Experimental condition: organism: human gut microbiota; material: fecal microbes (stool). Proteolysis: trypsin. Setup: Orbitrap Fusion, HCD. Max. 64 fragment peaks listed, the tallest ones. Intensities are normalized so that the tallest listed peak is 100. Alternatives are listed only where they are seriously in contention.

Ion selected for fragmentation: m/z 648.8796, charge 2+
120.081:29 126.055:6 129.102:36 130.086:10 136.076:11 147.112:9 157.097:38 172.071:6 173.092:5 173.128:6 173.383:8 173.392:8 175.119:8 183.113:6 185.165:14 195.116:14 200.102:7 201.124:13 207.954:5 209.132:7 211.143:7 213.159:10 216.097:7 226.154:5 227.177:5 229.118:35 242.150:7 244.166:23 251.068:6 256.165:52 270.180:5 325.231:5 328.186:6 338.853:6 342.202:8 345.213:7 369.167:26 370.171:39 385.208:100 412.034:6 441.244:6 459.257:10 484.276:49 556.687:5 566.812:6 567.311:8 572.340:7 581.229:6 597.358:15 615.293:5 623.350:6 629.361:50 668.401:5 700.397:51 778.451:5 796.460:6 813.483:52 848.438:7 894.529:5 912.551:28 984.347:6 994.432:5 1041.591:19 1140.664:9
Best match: [+43.0058]-LVEVIAGINTPK - 90%
Mods: carbamylation on the N-terminus
Molecular formula: C58H101N15O18
Calculated mass: 1295.7449 Da
Matched intensity: 70%
Order not shown by the fragments: none
Assigned peaks:
385.208: b3
256.165: b2
813.483: y8
700.397: y7
629.361: y6
484.276: b4
157.097: b1
129.102: a1
229.118: int(VE)
912.551: y9
244.166: y2
1041.591: y10
597.358: b5
185.165: int(VI-CO)
201.124: int(VE-CO)
213.159: int(VI)
459.257: y4
130.086: y1-NH3
147.112: y1
1140.664: y11
342.202: int(EVI)
572.340: y5
216.097: int(NT)
345.213: y3
242.150: int(IAG)
441.244: y4-H2O
328.186: y3-NH3
796.460: y8-NH3
668.401: b6
226.154: y2-H2O